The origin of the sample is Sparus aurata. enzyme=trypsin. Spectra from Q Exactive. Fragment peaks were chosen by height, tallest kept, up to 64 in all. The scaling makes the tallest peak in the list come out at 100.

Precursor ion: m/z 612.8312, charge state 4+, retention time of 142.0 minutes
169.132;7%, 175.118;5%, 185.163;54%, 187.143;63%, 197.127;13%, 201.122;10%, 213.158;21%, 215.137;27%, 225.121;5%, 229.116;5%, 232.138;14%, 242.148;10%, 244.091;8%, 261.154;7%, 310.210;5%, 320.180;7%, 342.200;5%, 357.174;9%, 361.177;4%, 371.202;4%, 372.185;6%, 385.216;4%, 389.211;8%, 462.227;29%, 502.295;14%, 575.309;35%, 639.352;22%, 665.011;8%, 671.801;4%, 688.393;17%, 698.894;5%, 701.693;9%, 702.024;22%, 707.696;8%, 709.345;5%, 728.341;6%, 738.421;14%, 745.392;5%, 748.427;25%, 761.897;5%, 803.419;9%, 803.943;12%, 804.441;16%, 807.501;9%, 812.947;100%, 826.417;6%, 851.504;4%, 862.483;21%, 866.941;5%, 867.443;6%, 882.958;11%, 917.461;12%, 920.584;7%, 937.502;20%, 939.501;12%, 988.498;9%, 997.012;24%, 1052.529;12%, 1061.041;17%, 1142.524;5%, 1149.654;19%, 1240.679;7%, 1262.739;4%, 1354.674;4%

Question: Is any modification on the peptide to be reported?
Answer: No.

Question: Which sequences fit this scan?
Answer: LTIQDLIERQEEEIVHLQNK (99%)

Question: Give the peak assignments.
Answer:
* 187.143 = a_2
* 197.127 = b_2-H2O
* 215.137 = b_2
* 261.154 = y_2
* 310.210 = b_3-H2O
* 320.180 = y_5^2
* 342.200 = int(DLI)
* 357.174 = int(IQD)
* 371.202 = y_3-H2O
* 372.185 = y_3-NH3
* 389.211 = y_3
* 502.295 = y_4
* 639.352 = y_5
* 665.011 = y_16^3
* 707.696 = y_17^3
* 738.421 = y_6
* 745.392 = y_18^3
* 761.897 = y_12^2
* 826.417 = y_13^2
* 851.504 = y_7
* 882.958 = y_14^2
* 939.501 = y_15^2
* 988.498 = y_16-NH3^2
* 997.012 = y_16^2
* 1052.529 = y_17-NH3^2
* 1061.041 = y_17^2